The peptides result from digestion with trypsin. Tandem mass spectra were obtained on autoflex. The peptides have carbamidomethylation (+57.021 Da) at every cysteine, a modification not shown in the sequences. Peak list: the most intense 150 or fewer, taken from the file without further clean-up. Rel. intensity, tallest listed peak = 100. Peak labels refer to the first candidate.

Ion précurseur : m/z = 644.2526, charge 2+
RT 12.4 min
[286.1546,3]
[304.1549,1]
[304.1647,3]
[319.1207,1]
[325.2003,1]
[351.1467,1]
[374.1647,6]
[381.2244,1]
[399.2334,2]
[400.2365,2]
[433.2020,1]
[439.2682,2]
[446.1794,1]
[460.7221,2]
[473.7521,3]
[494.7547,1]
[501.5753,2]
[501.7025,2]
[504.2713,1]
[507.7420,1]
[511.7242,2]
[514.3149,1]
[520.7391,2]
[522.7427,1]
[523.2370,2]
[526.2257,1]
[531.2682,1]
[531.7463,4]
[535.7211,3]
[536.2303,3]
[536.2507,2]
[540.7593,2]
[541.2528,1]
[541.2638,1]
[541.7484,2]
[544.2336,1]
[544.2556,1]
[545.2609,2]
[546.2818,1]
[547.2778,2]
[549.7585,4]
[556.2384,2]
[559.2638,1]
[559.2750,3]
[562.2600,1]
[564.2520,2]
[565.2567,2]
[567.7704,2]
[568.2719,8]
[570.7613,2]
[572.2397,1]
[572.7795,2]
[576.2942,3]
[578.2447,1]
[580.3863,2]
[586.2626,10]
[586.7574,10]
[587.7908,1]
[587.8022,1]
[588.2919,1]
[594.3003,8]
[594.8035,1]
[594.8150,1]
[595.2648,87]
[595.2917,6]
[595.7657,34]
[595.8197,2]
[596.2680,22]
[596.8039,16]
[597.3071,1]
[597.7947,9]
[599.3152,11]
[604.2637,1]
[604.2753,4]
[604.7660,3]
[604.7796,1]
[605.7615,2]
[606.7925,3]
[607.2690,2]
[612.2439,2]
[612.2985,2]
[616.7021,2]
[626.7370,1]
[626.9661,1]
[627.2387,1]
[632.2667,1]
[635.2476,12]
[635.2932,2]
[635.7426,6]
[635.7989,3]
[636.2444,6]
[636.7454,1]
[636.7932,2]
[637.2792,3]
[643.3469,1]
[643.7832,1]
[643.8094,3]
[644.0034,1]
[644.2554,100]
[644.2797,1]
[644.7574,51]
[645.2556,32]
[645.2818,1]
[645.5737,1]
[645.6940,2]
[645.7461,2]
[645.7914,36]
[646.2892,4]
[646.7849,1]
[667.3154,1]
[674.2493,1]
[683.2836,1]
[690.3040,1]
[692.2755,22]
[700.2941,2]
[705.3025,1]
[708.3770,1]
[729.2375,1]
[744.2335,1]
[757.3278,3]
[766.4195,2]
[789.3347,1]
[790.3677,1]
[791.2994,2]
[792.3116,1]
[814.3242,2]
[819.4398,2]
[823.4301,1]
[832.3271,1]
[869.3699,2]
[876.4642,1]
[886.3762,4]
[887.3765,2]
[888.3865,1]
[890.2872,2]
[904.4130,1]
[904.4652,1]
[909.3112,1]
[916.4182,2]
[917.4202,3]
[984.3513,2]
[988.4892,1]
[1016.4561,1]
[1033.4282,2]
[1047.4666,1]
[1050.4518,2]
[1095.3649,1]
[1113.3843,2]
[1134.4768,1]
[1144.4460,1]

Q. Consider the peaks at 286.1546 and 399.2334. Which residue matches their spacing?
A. The gap amounts to 113.0788; the matching residue is leucine or isoleucine (L/I) at residue mass 113.0841.

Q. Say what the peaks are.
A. 286.1546 b2, 304.1647 y2, 381.2244 b3-H2O, 399.2334 b3, 433.2020 y3, 541.2528 b4-H2O, 544.2336 y4-H2O, 559.2750 b4, 562.2600 y4, 595.2648 precursor-H3PO4^2, 595.7657 precursor-H3PO4^2+i, 596.2680 precursor-H3PO4^2+2i, 635.2476 precursor-H2O^2, 644.2554 precursor^2, 644.7574 precursor^2+i, 645.2556 precursor^2+2i, 729.2375 y5, 757.3278 b6-H3PO4, 791.2994 y6-H3PO4, 886.3762 b7-H3PO4, 887.3765 b7-H3PO4+i, 888.3865 b7-H3PO4+2i, 984.3513 b7, 1113.3843 b8

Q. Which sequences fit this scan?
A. ERICS(+79.97)EEER
Probability: 0.99
Close rivals: none close

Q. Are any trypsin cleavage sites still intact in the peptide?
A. Yes, 1: after R2.

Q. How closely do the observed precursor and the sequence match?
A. From the calculated m/z, 644.2554, an error of -4.3 ppm follows.